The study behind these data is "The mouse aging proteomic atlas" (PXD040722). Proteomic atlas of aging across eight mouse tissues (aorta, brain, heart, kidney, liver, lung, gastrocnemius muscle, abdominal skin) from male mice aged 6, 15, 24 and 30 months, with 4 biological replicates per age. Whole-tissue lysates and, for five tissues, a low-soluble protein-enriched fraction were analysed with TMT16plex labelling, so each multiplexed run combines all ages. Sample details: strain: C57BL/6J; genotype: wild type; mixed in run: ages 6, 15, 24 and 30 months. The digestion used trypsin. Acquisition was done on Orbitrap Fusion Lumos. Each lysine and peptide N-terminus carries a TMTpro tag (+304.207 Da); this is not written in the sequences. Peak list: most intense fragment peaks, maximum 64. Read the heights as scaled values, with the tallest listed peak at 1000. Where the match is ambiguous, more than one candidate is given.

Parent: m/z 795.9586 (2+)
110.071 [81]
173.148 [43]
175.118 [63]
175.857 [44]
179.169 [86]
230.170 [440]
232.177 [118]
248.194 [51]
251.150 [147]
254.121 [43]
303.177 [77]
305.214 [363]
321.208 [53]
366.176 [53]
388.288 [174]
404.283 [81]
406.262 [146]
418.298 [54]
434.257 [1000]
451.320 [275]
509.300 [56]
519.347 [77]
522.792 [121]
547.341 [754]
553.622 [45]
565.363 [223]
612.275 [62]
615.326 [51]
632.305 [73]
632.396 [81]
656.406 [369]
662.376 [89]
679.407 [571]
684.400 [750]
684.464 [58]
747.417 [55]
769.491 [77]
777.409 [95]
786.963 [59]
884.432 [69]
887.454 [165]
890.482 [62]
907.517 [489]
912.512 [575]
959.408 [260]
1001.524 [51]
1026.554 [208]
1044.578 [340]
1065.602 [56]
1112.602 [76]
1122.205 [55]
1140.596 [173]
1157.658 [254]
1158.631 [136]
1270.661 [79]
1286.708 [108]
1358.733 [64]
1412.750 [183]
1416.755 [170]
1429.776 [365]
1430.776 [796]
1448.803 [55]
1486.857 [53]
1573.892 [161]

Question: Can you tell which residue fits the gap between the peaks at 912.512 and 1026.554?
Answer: Measured gap 114.042 versus residue mass 114.043: a match to asparagine (N).

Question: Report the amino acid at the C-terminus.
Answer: K, that is, lysine.

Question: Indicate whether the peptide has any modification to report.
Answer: No, there is none to report.

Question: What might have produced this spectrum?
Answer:
- ELHLDNNK	0.99

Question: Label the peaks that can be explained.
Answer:
b1	434.257
b2	547.341
b3	684.400
b5	912.512
y3	679.407
y5	907.517
a3	656.406
cleaved tag	305.214
y6	1044.578
y1	451.320
y7	1157.658
y2	565.363
b6	1026.554
b7	1140.596
int(LH)	251.150
a1	406.262
y6++	522.792
y4-NH3	777.409
y3-NH3	662.376
imm. H	110.071
a2	519.347
a7	1112.602
int(HLD)	366.176

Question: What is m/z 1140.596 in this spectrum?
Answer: The annotation at m/z 1140.596 is b7, which stands for the first 7 residues (ELHLDNN), charge 1+.

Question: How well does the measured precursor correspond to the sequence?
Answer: Calculated m/z 795.9584 implies an error of +0.2 ppm.